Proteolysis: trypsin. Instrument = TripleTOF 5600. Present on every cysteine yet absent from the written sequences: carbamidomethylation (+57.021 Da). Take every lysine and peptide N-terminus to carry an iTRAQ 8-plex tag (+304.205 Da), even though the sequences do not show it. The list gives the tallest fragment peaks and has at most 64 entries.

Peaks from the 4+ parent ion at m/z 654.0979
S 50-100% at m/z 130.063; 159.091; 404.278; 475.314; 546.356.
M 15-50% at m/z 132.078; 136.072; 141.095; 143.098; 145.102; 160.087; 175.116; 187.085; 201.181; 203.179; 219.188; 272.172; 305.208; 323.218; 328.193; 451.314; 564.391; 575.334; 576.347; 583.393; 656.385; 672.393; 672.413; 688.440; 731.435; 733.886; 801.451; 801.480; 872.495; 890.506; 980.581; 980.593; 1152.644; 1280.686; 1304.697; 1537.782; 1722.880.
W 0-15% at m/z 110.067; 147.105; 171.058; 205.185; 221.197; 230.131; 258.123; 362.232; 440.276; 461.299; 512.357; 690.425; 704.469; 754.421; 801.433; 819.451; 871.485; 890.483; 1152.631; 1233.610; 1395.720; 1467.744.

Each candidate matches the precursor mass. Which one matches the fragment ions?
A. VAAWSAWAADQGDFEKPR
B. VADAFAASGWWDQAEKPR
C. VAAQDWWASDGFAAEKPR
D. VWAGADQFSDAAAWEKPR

A - VAAWSAWAADQGDFEKPR.

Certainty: 0.99
Assignments:
W immonium: 159.09
y1: 175.12
y2: 272.17
b1: 404.28
b2: 475.31
b3: 546.36
y3: 704.47
y10++: 733.89
b5-H2O: 801.45
b5: 819.45
b6-H2O: 872.50
b6: 890.51
y5: 980.58
y7: 1152.63
y8: 1280.69
y9: 1395.72
y11: 1537.78